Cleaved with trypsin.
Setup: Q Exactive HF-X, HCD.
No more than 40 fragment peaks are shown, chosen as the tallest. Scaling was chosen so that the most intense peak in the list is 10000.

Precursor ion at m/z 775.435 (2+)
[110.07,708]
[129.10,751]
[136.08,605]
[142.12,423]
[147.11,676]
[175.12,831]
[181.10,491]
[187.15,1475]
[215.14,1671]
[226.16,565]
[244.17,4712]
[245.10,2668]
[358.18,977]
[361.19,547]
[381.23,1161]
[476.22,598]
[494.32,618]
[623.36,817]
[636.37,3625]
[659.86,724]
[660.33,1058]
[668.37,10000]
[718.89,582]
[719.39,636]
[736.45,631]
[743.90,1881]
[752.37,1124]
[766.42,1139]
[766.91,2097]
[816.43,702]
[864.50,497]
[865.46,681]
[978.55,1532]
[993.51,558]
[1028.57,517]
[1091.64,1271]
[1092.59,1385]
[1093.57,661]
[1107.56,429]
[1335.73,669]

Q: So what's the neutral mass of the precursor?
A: The calculation (m/z − 1.00728) × 2 returns 1548.855 Da.

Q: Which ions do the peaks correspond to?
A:
110.07 → immonium H
129.10 → y1-18
147.11 → y1
187.15 → a2
215.14 → b2
226.16 → y2-18
244.17 → y2
245.10 → PM[+15.9949] internal
358.18 → PM[+15.9949]I internal
381.23 → y3
494.32 → y4
623.36 → y5
636.37 → y11-64^2+
659.86 → y11-17^2+
668.37 → y11^2+
718.89 → y12^2+
719.39 → y12^2+ M+1
736.45 → y6
864.50 → y7
978.55 → y8
1091.64 → y9
1335.73 → y11

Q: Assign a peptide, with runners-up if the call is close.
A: ITPM[+15.9949]INQIELHPK, probability 99%